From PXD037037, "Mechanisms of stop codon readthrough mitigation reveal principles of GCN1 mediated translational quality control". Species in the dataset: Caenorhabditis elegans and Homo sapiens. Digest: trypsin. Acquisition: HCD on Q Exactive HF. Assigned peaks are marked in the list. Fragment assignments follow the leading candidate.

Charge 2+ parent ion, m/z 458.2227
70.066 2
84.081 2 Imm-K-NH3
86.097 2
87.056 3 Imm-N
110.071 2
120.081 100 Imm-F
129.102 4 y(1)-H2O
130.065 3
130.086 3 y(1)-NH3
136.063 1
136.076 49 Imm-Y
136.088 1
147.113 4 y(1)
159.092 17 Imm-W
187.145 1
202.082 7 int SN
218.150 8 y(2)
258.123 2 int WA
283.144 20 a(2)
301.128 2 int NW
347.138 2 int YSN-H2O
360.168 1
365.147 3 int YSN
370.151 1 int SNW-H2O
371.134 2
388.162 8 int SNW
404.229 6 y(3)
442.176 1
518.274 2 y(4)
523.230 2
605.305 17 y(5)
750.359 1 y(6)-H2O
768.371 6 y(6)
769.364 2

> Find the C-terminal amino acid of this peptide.
Lysine, K.

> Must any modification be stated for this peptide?
No, there is none to report.

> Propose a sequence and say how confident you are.
FYSNWAK (very strong)

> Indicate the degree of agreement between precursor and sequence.
Expected m/z 458.2216; deviation +2.4 ppm.

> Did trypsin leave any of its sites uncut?
Zero missed sites.

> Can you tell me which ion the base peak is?
You are looking at Imm-F at m/z 120.081, which corresponds to the immonium ion of phenylalanine.

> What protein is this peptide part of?
Large ribosomal subunit protein uL3 (rpl-3, P50880, Caenorhabditis elegans), residues 118 to 124.